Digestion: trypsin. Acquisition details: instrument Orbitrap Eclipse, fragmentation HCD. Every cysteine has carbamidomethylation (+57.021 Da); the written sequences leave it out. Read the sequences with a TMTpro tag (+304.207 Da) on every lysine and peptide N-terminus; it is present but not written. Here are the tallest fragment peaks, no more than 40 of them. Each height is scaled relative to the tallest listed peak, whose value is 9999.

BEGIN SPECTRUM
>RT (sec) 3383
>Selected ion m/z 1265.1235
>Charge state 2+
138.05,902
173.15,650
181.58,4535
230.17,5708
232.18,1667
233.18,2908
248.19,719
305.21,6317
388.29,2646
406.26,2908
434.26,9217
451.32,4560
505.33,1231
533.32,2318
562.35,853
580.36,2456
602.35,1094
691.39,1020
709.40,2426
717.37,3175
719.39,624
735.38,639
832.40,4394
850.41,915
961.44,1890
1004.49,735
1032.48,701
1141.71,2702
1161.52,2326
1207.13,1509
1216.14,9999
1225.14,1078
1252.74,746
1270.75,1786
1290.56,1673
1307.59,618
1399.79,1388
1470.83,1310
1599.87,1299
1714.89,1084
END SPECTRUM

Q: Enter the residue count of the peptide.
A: 13 residues long.

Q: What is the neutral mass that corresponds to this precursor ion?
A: It is 2528.232 Da, since (m/z − 1.00728) × 2 gives that value.

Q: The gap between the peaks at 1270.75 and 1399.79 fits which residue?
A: Observed 129.04, residue mass 129.04, matched to glutamate (E).

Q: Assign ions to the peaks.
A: 451.32 y1; 580.36 y2; 709.40 y3; 1141.71 y4; 1270.75 y5; 1399.79 y6; 1470.83 y7; 1599.87 y8; 1714.89 y9; 434.26 b1; 533.32 b2; 562.35 y2-H2O; 691.39 y3-H2O; 1252.74 y5-H2O; 602.35 b3-H3PO4; 717.37 b4-H3PO4; 832.40 b5-H3PO4; 961.44 b6-H3PO4; 1032.48 b7-H3PO4; 1161.52 b8-H3PO4; 1290.56 b9-H3PO4; 406.26 a1; 505.33 a2; 1216.14 p-H3PO4(2+); 305.21 intact tag

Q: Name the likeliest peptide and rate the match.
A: EVS[+79.9663]DDEAEEKEEK - very high

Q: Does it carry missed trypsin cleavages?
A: The missed-cleavage count is 1, with no cut after K10.

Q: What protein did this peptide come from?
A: Heat shock protein HSP 90-alpha (Hsp90aa1, P07901), residues 229 to 241.